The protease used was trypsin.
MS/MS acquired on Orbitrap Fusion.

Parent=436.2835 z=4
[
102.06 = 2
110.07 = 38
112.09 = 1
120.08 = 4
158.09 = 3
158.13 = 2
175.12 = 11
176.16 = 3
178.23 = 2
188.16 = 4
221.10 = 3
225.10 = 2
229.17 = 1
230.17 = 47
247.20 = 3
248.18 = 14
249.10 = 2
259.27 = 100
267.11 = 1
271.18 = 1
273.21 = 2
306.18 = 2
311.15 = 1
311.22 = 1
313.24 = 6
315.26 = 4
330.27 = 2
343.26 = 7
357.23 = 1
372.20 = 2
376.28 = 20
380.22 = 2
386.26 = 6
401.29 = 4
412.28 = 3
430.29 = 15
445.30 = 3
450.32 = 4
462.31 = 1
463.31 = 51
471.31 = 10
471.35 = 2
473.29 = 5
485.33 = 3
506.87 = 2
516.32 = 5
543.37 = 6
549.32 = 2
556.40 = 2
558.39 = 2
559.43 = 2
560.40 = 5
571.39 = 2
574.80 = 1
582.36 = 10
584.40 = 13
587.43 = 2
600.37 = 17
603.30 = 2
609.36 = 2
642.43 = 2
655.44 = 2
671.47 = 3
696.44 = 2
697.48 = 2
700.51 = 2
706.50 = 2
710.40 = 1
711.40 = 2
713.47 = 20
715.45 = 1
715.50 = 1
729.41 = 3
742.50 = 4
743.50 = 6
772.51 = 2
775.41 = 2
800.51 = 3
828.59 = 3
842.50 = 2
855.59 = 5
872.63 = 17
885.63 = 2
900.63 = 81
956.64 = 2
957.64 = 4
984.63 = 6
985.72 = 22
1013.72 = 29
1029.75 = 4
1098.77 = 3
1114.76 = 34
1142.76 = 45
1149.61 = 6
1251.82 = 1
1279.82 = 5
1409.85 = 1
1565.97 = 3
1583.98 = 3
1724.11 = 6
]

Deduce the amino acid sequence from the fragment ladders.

Precursor (4+) at m/z 436.2835: neutral mass 1741.105 Da.

Take water plus a proton (19.018) as the start and read the y series from the C-terminus:
y1 376.28: +357.26 = K(+229.16)
y2 463.31: +87.03 = S
y3 600.37: +137.06 = H
y4 729.41: +129.04 = E
y5 842.50: +113.09 = L/I
Going from the last y ion to the whole peptide (MH+): 899.61 = an unassigned stretch

b ions read from the N-terminal end; the starting point is a proton (1.007):
b1 343.26: +342.25 = L/I with the terminal +229.16
b2 430.29: +87.03 = S
b3 543.37: +113.08 = L/I
b4 900.63: +357.26 = K(+229.16)
b5 1013.72: +113.09 = L/I
b6 1142.76: +129.04 = E
b7 1279.82: +137.06 = H
From the last b ion up to MH+ less water: 444.28 = possibly K(+229.16) + S (order not shown)

Match = [+229.1629]-ISLK[+229.1629]LEHSK[+229.1629], mass (calc.) = 1741.107 Da. The ladders do not distinguish L from I.

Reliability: 99%
Peak assignments: 102.06 (imm(E)), 110.07 (imm(H)), 225.10 (internal HS), 230.17 (tag ion), 249.10 (internal EH-18), 267.11 (internal EH), 315.26 (a1), 343.26 (b1), 376.28 (y1), 412.28 (b2-18), 430.29 (b2), 445.30 (y2-18), 463.31 (y2), 471.35 (internal LK[+229.1629]), 543.37 (b3), 558.39 (internal SLK[+229.1629]), 582.36 (y3-18), 600.37 (y3), 671.47 (internal SLK[+229.1629]L), 711.40 (y4-18), 729.41 (y4), 842.50 (y5), 872.63 (a4), 900.63 (b4), 985.72 (a5), 1013.72 (b5), 1114.76 (a6), 1142.76 (b6), 1251.82 (a7), 1279.82 (b7)